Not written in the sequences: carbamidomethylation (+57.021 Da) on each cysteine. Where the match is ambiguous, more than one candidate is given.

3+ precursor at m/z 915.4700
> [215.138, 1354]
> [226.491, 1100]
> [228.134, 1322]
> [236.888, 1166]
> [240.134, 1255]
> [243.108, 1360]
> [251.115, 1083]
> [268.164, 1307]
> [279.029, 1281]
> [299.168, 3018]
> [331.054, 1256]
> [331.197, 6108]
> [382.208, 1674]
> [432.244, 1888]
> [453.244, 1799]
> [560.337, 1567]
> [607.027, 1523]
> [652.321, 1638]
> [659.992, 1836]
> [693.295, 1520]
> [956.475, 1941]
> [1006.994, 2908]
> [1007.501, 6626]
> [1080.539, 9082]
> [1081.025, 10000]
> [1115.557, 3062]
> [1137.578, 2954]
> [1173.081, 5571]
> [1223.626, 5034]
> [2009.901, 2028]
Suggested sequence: NALTALFTSSGRPPSQ[+0.9840]PNTQDKTPSK
Conf.: more likely than not
Alternatives: NALTALFTSSGRPPSQPN[+0.9840]TQDKTPSK - less likely; NALTALFTSSGRPPSQPNTQ[+0.9840]DKTPSK - less likely; NALTALFTSSGRPPSQPNTQDKTPSK selected as M+1 - less likely
Protein match: Cip1-interacting zinc finger protein (CIZ1, Q9ULV3)
Position in protein: 854-879
Protein's organism: Homo sapiens
Fragment annotation (best match): int(LT) (215.138), b3 (299.168), y3 (331.197), b4-H2O (382.208), y4 (432.244), b5-H2O (453.244), y5 (560.337), y19²⁺ (1007.501), y20²⁺ (1081.025), y10 (1115.557), y21²⁺ (1137.578), y22²⁺ (1173.081), y23²⁺ (1223.626)

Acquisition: Sample: Homo sapiens. Experimental condition: material: cultured cells; fraction: HILIC fraction 13. Digested with trypsin. The fragmentation method was HCD.